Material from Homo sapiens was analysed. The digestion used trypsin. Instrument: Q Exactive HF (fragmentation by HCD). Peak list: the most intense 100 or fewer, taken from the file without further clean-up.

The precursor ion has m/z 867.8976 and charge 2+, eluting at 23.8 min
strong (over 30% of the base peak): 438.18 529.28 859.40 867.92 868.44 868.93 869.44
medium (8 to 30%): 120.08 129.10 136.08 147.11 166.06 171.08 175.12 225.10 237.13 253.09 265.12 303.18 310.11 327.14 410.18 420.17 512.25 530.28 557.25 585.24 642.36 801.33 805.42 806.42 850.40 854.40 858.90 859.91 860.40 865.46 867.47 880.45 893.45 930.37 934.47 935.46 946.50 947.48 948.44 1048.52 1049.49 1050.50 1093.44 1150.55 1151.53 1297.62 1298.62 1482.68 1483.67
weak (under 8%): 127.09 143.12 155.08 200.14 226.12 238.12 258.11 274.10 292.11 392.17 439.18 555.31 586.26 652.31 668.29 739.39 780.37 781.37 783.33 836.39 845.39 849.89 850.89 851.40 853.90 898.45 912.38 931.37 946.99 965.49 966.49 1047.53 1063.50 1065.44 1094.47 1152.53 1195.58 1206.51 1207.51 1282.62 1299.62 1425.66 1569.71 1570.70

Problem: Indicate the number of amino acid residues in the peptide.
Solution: The peptide is 14 residues long.

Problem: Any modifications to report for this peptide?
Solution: Yes, the peptide bears formylation on the N-terminus.

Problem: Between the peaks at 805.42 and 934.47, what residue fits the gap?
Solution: Spacing 129.05 -> glutamate (E), residue mass 129.04.

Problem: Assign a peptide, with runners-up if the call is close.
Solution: (+27.99)-HSGQFTDEYLPEQR [highly likely]

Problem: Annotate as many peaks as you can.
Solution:
529.28 → y4
859.40 → precursor-H2O++ isotope
438.18 → b4
1150.55 → y9
858.90 → precursor-H2O++
1297.62 → y10
166.06 → b1
934.47 → y7
303.18 → y2
175.12 → y1
1049.49 → y8
859.91 → precursor-H2O++ 2nd isotope
1298.62 → y10 isotope
530.28 → y4 isotope
253.09 → b2
805.42 → y6
585.24 → b5
642.36 → y5
420.17 → b4-H2O
512.25 → y4-NH3
930.37 → b8
1482.68 → y12
1093.44 → b9
225.10 → a2
1483.67 → y12 isotope
136.08 → imm Y
1050.50 → y8 isotope
410.18 → a4
310.11 → b3
120.08 → imm F
557.25 → a5
668.29 → b6-H2O
292.11 → b3-H2O
1207.51 → b10 isotope
1569.71 → y13
439.18 → b4 isotope
1206.51 → b10
1425.66 → y11
1570.70 → y13 isotope
931.37 → b8 isotope
258.11 → internal-EQ
1299.62 → y10 2nd isotope

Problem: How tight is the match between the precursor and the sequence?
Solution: The error is +9.3 ppm, given a calculated m/z of 867.8895.